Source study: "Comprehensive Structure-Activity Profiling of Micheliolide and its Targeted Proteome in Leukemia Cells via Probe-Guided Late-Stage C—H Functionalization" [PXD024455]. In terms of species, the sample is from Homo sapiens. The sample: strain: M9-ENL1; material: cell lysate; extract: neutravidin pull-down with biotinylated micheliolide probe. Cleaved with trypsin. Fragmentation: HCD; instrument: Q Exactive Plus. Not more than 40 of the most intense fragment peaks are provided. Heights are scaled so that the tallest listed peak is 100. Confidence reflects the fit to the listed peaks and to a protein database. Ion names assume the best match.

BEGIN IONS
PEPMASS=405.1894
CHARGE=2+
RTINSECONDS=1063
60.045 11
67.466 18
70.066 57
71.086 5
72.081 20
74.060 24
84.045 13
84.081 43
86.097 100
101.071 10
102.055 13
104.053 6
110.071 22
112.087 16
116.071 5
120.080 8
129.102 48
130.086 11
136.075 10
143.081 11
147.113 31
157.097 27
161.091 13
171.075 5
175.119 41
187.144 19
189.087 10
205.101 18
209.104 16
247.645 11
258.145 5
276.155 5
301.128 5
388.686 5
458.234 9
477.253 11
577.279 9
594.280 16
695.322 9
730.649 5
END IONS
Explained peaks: a1 (74.060), E-H2O immonium (84.045), K-NH3 immonium (84.081), E immonium (102.055), M immonium (104.053), y1-H2O (129.102), y1-NH3 (130.086), y1 (147.113), a2 (205.101), y2-H2O (258.145), y2 (276.155), y5 (577.279)
ID: TMETAEK, 0.95
Mods: none
Calculated mass: 808.3637 Da
Precursor mass error: +0.7 ppm
Intensity explained: 32%
Cleavages seen: 3 of 6
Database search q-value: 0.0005
Stretches of unproven order: T1-M2, E3-A5